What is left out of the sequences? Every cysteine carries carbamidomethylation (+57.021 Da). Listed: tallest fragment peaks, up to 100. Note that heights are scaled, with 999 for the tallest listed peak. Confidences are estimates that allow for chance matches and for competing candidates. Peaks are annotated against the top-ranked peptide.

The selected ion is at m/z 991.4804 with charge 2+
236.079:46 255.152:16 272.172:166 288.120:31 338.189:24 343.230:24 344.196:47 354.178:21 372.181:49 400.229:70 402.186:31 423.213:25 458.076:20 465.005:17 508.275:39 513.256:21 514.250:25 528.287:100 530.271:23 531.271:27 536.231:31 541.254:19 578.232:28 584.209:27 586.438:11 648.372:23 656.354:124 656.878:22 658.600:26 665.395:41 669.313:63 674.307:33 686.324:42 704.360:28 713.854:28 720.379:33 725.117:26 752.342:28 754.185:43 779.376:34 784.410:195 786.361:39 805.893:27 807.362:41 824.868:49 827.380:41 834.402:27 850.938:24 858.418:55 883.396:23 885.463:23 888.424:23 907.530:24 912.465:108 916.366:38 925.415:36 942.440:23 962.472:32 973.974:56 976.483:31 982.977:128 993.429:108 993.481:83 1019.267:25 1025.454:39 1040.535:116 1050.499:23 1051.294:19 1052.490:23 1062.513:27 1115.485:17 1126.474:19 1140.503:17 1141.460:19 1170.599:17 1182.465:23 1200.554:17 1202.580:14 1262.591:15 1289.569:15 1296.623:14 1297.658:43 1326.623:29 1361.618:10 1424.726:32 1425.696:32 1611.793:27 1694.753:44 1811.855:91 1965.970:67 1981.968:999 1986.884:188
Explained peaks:
m/z 272.17: y2 +PR
m/z 400.23: y3 +Q
m/z 528.29: y4 +Q
m/z 656.35: y5 +Q
m/z 784.41: y6 +Q
m/z 912.47: y7 +Q
m/z 1040.54: y8 +Q
m/z 1296.62: y10 +QQ
m/z 1424.73: y11 +Q
m/z 805.89: y12^2 +W
m/z 1811.86: y14 +NS
m/z 372.18: b4
m/z 686.32: b6 +WQ
m/z 942.44: b8 +QQ
m/z 1326.62: b11 +QQQ
m/z 354.18: b4-H2O
m/z 925.42: b8-NH3
m/z 1052.49: b9-H2O
m/z 344.20: a4
m/z 982.98: prec-NH3^2
m/z 1981.97: prec
Possible identities:
1) GLNSWQQQQQQQQQPR, secure
Mods: none
Intensity explained: 51%
Cleavages seen: 11 of 15
Protein's organism: Homo sapiens
Residues whose order the peaks leave open: G1-L2, N3-S4, P15-R16

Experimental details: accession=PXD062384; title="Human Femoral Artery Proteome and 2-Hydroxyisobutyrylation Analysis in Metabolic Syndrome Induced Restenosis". The sample comes from Homo sapiens. Protein digestion was performed with trypsin. Instrument of acquisition: timsTOF Pro. Fragment peaks have been charge-reduced to 1+ wherever their charge could be determined.